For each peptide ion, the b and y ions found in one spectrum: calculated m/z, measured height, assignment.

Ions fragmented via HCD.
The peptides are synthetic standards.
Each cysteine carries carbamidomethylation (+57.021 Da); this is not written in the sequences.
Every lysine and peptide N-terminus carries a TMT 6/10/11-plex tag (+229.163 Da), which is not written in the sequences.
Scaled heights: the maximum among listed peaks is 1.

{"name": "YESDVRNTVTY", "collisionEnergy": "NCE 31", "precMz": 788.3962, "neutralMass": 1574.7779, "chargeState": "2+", "msms": [[182.081, 0.040, "y1+"], [283.129, 0.060, "y2+"], [393.234, 0.070, "b1+"], [490.256, 0.060, "b6++"], [522.276, 0.110, "b2+"], [547.277, 0.030, "b7++"], [597.801, 0.060, "b8++"], [609.308, 0.030, "b3+"], [647.335, 0.090, "b9++"], [697.859, 0.160, "b10++"], [724.335, 0.970, "b4+"], [753.389, 0.030, "y6+"], [823.404, 0.100, "b5+"], [852.457, 1.000, "y7+"], [967.484, 0.030, "y8+"], [1054.516, 0.080, "y9+"], [1183.559, 0.100, "y10+"], [1293.664, 0.020, "b9+"]]}

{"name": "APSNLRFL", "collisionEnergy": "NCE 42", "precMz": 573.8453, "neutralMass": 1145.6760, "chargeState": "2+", "msms": [[132.102, 0.050, "y1+"], [279.170, 0.160, "y2+"], [301.207, 1.000, "b1+"], [398.260, 0.050, "b2+"], [434.764, 0.310, "b6++"], [435.271, 0.210, "y3+"], [485.292, 0.260, "b3+"], [548.355, 0.070, "y4+"], [599.335, 1.000, "b4+"], [662.398, 0.040, "y5+"], [712.419, 0.320, "b5+"], [749.430, 0.100, "y6+"], [846.483, 0.700, "y7+"]]}

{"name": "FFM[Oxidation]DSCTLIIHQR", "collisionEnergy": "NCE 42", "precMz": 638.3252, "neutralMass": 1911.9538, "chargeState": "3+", "msms": [[175.119, 1.000, "y1+"], [220.622, 0.200, "y3++"], [277.164, 0.100, "y4++"], [303.178, 0.380, "y2+"], [377.239, 0.560, "b1+"], [440.236, 0.680, "y3+"], [524.307, 0.940, "b2+"], [553.320, 0.780, "y4+"], [666.405, 0.850, "y5+"], [671.342, 0.260, "b3+"], [779.489, 0.410, "y6+"], [786.369, 0.390, "b4+"], [873.401, 0.160, "b5+"], [880.536, 0.270, "y7+"]]}

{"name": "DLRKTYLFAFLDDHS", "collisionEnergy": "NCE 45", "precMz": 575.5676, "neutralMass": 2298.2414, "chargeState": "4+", "msms": [[106.050, 0.010, "y1+"], [243.109, 0.360, "y2+"], [307.695, 0.040, "b3++"], [345.197, 1.000, "b1+"], [358.136, 0.130, "y3+"], [412.589, 0.080, "b6+++"], [450.283, 0.160, "b7+++"], [458.281, 0.080, "b2+"], [473.163, 0.070, "y4+"], [499.306, 0.400, "b8+++"], [522.985, 0.480, "b9+++"], [536.848, 0.090, "b5++"], [572.008, 0.140, "b10+++"], [586.247, 0.080, "y5+"], [609.703, 0.040, "b11+++"], [618.379, 0.280, "b6++"], [648.045, 0.140, "b12+++"], [674.921, 0.490, "b7++"], [686.387, 0.070, "b13+++"], [733.315, 0.040, "y6+"], [748.456, 0.650, "b8++"], [783.974, 0.520, "b9++"], [857.508, 0.140, "b10++"]]}

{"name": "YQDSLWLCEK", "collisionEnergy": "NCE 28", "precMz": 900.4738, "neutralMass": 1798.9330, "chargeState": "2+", "msms": [[376.276, 0.390, "y1+"], [393.234, 0.310, "b1+"], [505.318, 0.140, "y2+"], [521.292, 0.150, "b2+"], [539.302, 0.050, "y6++"], [636.319, 1.000, "b3+"], [665.349, 0.360, "y3+"], [704.361, 0.020, "y9++"], [723.351, 0.120, "b4+"], [778.433, 0.280, "y4+"], [836.435, 0.290, "b5+"], [964.512, 0.240, "y5+"], [1022.514, 0.170, "b6+"], [1077.596, 0.060, "y6+"], [1135.599, 0.140, "b7+"], [1164.628, 0.440, "y7+"], [1279.655, 0.070, "y8+"], [1295.629, 0.020, "b8+"], [1407.714, 0.060, "y9+"], [1424.672, 0.060, "b9+"]]}

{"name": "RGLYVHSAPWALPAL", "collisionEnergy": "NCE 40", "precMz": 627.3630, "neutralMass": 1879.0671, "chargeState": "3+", "msms": [[132.102, 0.060, "y1+"], [203.139, 0.200, "y2+"], [300.192, 0.800, "y3+"], [360.224, 0.040, "b4++"], [386.271, 0.040, "b1+"], [409.758, 0.060, "b5++"], [413.276, 0.040, "y4+"], [443.293, 0.010, "b2+"], [478.287, 0.430, "b6++"], [521.803, 0.660, "b7++"], [556.377, 0.030, "b3+"], [557.322, 1.000, "b8++"], [605.848, 0.380, "b9++"], [698.888, 0.280, "b10++"], [719.440, 0.060, "b4+"], [734.407, 0.200, "b11++"], [790.949, 0.020, "b12++"], [818.509, 0.150, "b5+"], [955.568, 0.070, "b6+"], [1042.599, 0.070, "b7+"], [1113.637, 0.160, "b8+"]]}

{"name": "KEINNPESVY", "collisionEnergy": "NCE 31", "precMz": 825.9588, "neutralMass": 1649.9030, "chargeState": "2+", "msms": [[368.182, 0.030, "y3+"], [529.324, 0.550, "b5++"], [577.850, 0.100, "b6++"], [587.428, 0.050, "b1+"], [594.277, 0.110, "y5+"], [642.372, 0.880, "b7++"], [685.888, 1.000, "b8++"], [716.471, 0.060, "b2+"], [735.422, 0.350, "b9++"], [829.555, 0.070, "b3+"], [943.598, 0.160, "b4+"], [1057.641, 0.450, "b5+"], [1283.736, 0.090, "b7+"], [1370.768, 0.040, "b8+"]]}